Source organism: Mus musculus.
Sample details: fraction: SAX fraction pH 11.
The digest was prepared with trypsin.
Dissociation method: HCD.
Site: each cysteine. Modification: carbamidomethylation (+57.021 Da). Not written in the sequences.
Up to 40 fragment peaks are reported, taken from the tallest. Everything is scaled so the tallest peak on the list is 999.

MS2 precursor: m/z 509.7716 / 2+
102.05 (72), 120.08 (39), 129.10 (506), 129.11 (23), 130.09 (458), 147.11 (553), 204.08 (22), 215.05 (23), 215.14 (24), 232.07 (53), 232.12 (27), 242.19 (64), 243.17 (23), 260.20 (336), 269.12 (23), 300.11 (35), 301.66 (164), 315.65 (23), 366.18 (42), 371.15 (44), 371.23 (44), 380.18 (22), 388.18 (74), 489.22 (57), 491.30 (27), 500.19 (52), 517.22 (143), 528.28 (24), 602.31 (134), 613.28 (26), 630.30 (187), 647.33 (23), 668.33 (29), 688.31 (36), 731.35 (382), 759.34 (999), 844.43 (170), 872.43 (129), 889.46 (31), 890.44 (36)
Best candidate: ACRELELK, 0.99
Molecular formula: C42H75N13O14S | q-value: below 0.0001 | Order not shown by the fragments: A1-C2
Marked peaks: y1+ (147.11) | y2+ (260.20) | b2+ (232.07) | b3+ (388.18) | b4+ (517.22) | b5+ (630.30) | b5++ (315.65) | b6+ (759.34) | b6++ (380.18) | b7+ (872.43) | y1-H2O+ (129.10) | y1-NH3+ (130.09) | y2-H2O+ (242.19) | y2-NH3+ (243.17) | y3-H2O+ (371.23) | b3-NH3+ (371.15) | b4-NH3+ (500.19) | b5-NH3+ (613.28) | a2+ (204.08) | a4+ (489.22) | a5+ (602.31) | a6+ (731.35) | a7+ (844.43) | internal RELE (528.28) | imm(E) (102.05)